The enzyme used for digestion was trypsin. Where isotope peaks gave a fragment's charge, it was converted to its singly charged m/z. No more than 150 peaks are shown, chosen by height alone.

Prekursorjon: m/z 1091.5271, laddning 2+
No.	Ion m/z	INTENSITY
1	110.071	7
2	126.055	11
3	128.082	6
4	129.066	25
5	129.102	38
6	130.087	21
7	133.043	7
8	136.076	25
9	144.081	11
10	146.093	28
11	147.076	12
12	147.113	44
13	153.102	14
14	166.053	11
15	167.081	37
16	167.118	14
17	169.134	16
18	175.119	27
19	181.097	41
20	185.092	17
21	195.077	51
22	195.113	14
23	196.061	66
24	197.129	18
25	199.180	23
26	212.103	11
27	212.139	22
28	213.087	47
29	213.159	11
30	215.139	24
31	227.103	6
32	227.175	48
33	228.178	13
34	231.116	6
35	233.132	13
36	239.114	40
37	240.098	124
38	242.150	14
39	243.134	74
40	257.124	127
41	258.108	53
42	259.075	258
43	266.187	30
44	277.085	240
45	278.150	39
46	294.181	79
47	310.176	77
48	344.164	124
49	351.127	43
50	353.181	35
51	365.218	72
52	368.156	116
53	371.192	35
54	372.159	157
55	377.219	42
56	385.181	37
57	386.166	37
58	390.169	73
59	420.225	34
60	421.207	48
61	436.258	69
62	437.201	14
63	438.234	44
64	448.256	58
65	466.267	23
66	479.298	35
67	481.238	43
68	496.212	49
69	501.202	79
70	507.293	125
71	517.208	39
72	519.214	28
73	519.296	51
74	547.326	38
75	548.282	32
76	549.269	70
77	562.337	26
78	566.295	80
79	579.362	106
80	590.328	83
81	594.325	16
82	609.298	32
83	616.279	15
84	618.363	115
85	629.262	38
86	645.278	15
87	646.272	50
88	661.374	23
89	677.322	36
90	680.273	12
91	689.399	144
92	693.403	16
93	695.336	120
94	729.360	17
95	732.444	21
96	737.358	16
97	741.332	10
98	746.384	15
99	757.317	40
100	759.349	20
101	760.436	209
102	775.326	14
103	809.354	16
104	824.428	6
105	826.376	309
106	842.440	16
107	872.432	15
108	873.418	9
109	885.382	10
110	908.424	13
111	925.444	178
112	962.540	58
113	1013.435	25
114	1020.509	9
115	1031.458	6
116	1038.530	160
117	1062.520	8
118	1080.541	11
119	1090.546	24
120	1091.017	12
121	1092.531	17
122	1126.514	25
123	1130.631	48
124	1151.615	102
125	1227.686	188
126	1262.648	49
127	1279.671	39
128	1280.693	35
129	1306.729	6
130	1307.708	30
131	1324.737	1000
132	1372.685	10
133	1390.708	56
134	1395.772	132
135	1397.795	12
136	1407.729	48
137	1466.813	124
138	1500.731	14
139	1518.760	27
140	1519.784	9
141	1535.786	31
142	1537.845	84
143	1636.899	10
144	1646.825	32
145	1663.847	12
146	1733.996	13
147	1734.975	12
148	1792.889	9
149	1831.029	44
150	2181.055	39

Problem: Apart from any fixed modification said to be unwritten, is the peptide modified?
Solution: Affirmative: oxidation on M2.

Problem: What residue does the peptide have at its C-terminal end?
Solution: Lysine, i.e. K.

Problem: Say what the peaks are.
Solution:
147.11 → y1 +K
310.18 → y2 +Y
438.23 → y3 +Q
566.30 → y4 +Q
695.34 → y5 +E
826.38 → y6 +M
925.44 → y7 +V
1038.53 → y8 +L
1151.62 → y9 +L
1279.67 → y10 +Q
1407.73 → y11 +Q
1535.79 → y12 +Q
1663.85 → y13 +Q
1792.89 → y14 +E
277.09 → b2 +EM(ox)
390.17 → b3 +I
519.21 → b4 +E
775.33 → b6 +QQ
129.10 → y1-H2O
130.09 → y1-NH3
420.23 → y3-H2O
421.21 → y3-NH3
548.28 → y4-H2O
549.27 → y4-NH3
677.32 → y5-H2O
809.35 → y6-NH3
908.42 → y7-NH3
1020.51 → y8-H2O
1262.65 → y10-NH3
1390.71 → y11-NH3
1518.76 → y12-NH3
1646.83 → y13-NH3
213.09 → b2-CH4SO
259.08 → b2-H2O
372.16 → b3-H2O
501.20 → b4-H2O
629.26 → b5-H2O
757.32 → b6-H2O
885.38 → b7-H2O
1013.44 → b8-H2O
1126.51 → b9-H2O
353.18 → int IEQ-H2O
368.16 → int EQQ-H2O
371.19 → int IEQ
385.18 → int QQQ
386.17 → int EQQ
517.21 → int MEQQ
136.08 → imm. Y

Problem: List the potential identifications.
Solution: EM(ox)IEQQQQLLVMEQQYK
Chance of being right: 99%
Alternatives: none in contention

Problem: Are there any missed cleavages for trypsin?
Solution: The peptide contains none.